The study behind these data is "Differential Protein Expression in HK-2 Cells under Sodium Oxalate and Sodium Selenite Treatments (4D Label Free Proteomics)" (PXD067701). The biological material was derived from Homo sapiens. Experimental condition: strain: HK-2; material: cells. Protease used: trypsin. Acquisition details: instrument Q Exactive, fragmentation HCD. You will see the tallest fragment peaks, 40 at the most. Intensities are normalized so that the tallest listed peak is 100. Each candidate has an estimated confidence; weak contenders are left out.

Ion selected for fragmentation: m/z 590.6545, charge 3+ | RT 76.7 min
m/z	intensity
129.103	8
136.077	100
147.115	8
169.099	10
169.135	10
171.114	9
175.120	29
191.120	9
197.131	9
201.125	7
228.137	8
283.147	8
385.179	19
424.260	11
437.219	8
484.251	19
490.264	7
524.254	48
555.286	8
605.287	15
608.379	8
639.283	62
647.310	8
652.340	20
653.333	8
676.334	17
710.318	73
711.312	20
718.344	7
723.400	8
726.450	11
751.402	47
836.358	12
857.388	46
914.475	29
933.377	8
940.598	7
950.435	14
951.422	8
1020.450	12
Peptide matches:
1. LGLPVGAVINC[Carbamidomethyl]ADNTGAK (very likely, 90%)
PTMs: carbamidomethylation on C11
Formula: C75H128N22O25S
Calculated monoisotopic mass: 1768.9142 Da
Precursor error: +15.5 ppm
Matched intensity: 13%
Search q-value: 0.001
Protein's organism: Homo sapiens
Measured neutral mass: 1768.942 Da
Specificity: one end was not made by the enzyme
Residues whose order the peaks leave open: L1-G2, L3-A7, V8-N10, N14-A17
Ion assignments:
129.103	8	y1-H2O
136.077	100	?
147.115	8	y1
169.099	10	?
169.135	10	?
171.114	9	b2
175.120	29	?
191.120	9	?
197.131	9	?
201.125	7	y2-NH3
228.137	8	?
283.147	8	?
385.179	19	?
424.260	11	?
437.219	8	?
484.251	19	?
490.264	7	y5
524.254	48	?
555.286	8	?
605.287	15	y6
608.379	8	b7
639.283	62	?
647.310	8	?
652.340	20	?
653.333	8	?
676.334	17	y7
710.318	73	?
711.312	20	?
718.344	7	?
723.400	8	?
726.450	11	?
751.402	47	?
836.358	12	y8
857.388	46	?
914.475	29	?
933.377	8	y9-NH3
940.598	7	?
950.435	14	?
951.422	8	?
1020.450	12	?